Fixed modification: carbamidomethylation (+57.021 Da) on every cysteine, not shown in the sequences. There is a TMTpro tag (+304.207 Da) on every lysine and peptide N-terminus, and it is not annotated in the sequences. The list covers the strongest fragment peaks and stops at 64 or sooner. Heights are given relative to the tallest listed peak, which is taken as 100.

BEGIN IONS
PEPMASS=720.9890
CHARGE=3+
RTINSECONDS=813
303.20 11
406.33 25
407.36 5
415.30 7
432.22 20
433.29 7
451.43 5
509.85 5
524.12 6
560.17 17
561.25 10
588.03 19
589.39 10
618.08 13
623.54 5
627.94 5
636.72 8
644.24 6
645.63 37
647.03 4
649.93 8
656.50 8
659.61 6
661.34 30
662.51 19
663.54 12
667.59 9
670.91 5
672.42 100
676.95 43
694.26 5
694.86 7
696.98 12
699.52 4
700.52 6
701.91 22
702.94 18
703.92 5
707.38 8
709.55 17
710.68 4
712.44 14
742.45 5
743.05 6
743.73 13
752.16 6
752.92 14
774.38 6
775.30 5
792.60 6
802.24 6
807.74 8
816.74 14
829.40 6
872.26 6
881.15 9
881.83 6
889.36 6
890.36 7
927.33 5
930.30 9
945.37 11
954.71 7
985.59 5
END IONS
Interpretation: TPS[Phospho]QEGCQDLTQEQR
Confidence in the match: low
Could also be: T[Phospho]PSQEGCQDLTQEQR (low)
The peaks do not settle the modification site.
Protein match: Peroxisomal ATPase PEX1 (Pex1, Q5BL07)
Organism: Mus musculus
Fragment ions for the first candidate: {"303.20": "y2", "432.22": "y3", "560.17": "y4", "661.34": "y5", "774.38": "y6", "889.36": "y7", "589.39": "y9²⁺", "618.08": "y10²⁺", "406.33": "b1", "927.33": "b5", "636.72": "b8²⁺", "694.26": "b9²⁺", "588.03": "b8-H3PO4²⁺", "645.63": "b9-H3PO4²⁺", "701.91": "b10-H3PO4²⁺", "816.74": "b12-H3PO4²⁺", "881.15": "b13-H3PO4²⁺", "407.36": "b1+i", "433.29": "y3+i"}

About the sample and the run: Taxon: Mus musculus. Recorded for this sample: strain: Collaborative Cross strains (mixed in multiplex); material: kidney; treatment: fasted 6 hours; extract: Fe-NTA phosphopeptide enrichment; multiplexed samples: male and female mice of 58 Collaborative Cross strains plus pooled reference. enzyme=trypsin. These are CID spectra. Fragment m/z values are accurate only to about 0.5.